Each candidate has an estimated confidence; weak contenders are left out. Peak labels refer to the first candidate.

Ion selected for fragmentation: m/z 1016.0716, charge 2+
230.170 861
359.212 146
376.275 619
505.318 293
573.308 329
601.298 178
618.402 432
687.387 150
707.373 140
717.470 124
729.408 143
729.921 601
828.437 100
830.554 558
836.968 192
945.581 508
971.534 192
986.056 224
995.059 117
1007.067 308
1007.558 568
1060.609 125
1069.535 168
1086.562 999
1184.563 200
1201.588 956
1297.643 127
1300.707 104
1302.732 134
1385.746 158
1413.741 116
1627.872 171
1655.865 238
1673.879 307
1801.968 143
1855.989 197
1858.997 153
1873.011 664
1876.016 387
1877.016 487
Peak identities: 230.170 tag ion, 359.212 b1, 376.275 y1, 505.318 y2, 573.308 b3, 601.298 b8^2, 618.402 y3, 707.373 b10^2, 717.470 y4, 729.408 b4, 729.921 y10^2, 828.437 b12^2, 830.554 y5, 836.968 y12^2, 945.581 y6, 971.534 b6, 1007.067 precursor-H2O^2, 1007.558 precursor-NH3^2, 1060.609 y7, 1069.535 b7-NH3, 1086.562 b7, 1184.563 b8-NH3, 1201.588 b8, 1297.643 b9-NH3, 1302.732 y9, 1385.746 a10, 1413.741 b10, 1627.872 a12, 1655.865 b12
Best match: [TMT6plex]-EVDRLEDDLVLEK[TMT6plex] (prob. 0.99)
PTMs: a TMT 6/10/11-plex tag on the N-terminus and a TMT 6/10/11-plex tag on K13
Bonds covered: 10 of 12
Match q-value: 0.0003
Species: Drosophila melanogaster
Observed mass: 2030.129 Da
Order taken from the database: V2-D3, L5-E6

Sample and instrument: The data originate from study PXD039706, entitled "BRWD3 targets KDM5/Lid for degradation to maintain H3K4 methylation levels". Origin (species): Drosophila melanogaster. Conditions of this sample: material: embryos; time: 18-24 h after egg laying; extract: anti-HA immunoprecipitation; mixed conditions: BRWD3-HA IP and Oregon-R control IP, 3 replicates each. The peptides come from proteins digested with trypsin. Tandem mass spectra were obtained on Orbitrap Fusion by means of HCD fragmentation.